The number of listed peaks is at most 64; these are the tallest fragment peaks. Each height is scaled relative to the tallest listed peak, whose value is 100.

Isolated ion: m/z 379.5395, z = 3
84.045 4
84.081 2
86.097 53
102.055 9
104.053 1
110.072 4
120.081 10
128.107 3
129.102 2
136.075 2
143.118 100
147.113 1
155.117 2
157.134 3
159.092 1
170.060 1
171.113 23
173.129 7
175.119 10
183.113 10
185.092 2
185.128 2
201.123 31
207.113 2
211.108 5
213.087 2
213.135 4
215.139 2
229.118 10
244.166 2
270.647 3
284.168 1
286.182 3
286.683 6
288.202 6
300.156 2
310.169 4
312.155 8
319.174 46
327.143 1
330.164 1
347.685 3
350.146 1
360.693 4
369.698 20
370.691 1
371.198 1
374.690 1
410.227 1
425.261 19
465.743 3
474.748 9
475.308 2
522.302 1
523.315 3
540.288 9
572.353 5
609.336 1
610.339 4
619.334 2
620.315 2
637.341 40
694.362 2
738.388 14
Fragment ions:
175.119	y1 +R
288.202	y2 +I
425.261	y3 +H
213.135	y3++
540.288	y4 +D
270.647	y4++
637.341	y5 +P
319.174	y5++
738.388	y6 +T
369.698	y6++
171.113	b2 +GL
300.156	b3 +E
619.334	y5-H2O
620.315	y5-NH3
310.169	y5-H2O++
360.693	y6-H2O++
410.227	y7-H2O++
474.748	y8-H2O++
143.118	a2
173.129	int VT-CO
183.113	int VT-H2O
185.092	int PD-CO
201.123	int VT
211.108	int EV-H2O
213.087	int PD
229.118	int EV
312.155	int EVT-H2O
330.164	int EVT
350.146	int PDH
84.045	immonium E-H2O
86.097	immonium L/I
102.055	immonium E
110.072	immonium H
Matches:
  GLEVTPDHIR | very strong
Calculated monoisotopic mass: 1135.5986 Da
Error: -1.7 ppm
Share of listed intensity explained: 86%
Cleavages seen: 8 of 9
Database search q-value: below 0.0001
Order not shown by the fragments: G1-L2

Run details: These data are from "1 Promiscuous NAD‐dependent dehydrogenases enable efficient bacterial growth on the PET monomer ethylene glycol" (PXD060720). The sample originates from Paracoccus denitrificans SD1. Conditions of this sample: material: cells. The peptides result from digestion with trypsin. How were the spectra acquired? On Orbitrap Exploris 480, using HCD.